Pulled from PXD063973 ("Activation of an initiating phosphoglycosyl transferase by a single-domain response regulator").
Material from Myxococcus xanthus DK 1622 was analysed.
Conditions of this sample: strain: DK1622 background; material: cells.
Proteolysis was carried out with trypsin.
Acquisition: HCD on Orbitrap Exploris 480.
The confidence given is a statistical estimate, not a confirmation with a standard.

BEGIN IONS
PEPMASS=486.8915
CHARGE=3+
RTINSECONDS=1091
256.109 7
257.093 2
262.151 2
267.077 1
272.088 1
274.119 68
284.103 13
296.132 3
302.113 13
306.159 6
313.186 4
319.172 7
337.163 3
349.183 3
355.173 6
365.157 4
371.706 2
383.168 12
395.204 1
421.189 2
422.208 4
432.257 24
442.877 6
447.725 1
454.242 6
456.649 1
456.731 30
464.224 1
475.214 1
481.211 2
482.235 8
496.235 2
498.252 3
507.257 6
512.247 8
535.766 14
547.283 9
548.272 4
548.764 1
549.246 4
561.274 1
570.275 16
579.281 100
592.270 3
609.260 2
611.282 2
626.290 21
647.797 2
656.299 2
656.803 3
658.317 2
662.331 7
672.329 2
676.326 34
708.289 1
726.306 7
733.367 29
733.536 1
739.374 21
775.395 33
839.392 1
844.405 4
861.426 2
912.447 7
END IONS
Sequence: DWSGTHVEDLGSR
Estimated probability: 99%
Elemental formula: C61H91N19O23 | Theoretical neutral mass: 1457.6535 Da | Error: -0.6 ppm | Share of listed intensity explained: 66% | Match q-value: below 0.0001 | Precursor neutral mass: 1457.653 Da | Residues the ladder does not order: S12-R13
Fragment assignments: 262.151 y2; 274.119 a2; 284.103 b2-H2O; 302.113 b2; 319.172 y3; 383.168 b7-H2O 2+; 395.204 internal-GTHV; 432.257 y4; 447.725 y8-H2O 2+; 456.731 y8 2+; 481.211 parent-NH3 3+; 498.252 y9-H2O 2+; 507.257 y9 2+; 535.766 y10 2+; 547.283 y5; 570.275 y11-H2O 2+; 579.281 y11 2+; 658.317 y6-H2O; 672.329 y12 2+; 676.326 y6; 775.395 y7; 912.447 y8
Apparently also in the isolation window: LQALQDMR [z=2] - 306.159 y2; 313.186 b3; 421.189 y3; 549.246 y4; 662.331 y5; 733.367 y6; 861.426 y7